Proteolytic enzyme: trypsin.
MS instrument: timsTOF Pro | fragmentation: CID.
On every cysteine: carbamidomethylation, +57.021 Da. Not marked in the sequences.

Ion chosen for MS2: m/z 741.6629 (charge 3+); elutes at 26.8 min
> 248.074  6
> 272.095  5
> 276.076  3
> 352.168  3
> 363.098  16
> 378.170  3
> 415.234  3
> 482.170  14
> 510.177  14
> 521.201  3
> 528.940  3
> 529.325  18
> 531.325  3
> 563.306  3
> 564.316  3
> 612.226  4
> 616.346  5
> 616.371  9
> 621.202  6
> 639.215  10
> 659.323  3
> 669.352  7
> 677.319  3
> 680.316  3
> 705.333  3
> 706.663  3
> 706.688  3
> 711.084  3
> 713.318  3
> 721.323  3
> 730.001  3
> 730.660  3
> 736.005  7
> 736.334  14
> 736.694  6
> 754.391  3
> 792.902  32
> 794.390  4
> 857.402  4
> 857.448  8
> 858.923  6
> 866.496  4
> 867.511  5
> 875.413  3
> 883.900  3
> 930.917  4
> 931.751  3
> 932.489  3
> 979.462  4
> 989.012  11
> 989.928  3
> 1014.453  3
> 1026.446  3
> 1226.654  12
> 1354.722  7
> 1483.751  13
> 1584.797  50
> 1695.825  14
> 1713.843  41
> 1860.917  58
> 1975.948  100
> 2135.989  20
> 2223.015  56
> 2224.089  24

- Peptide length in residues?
  Length: 18 residues.

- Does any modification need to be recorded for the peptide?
  No, none.

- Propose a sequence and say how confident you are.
  SCDFETEQTCVLHSPEKR
Certainty: near certain, 99%
Close rivals: -

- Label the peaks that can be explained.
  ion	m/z
y16	1975.948
y15	1860.917
p	2223.015
y13	1584.797
y14	1713.843
y13 2+	792.902
y17	2135.989
b3	363.098
b4	510.177
y14-H2O	1695.825
p-NH3 3+ 13C	736.334
y12	1483.751
y10	1226.654
b5	639.215
y11	1354.722
p-NH3 3+	736.005
y11-NH3 2+	669.352
b2	248.074
b5-H2O	621.202
y5	616.346
y7	866.496
y16-H2O 2+	979.462
y16 3+	659.323
y9 2+	563.306
FET internal	378.170
y3-NH3	415.234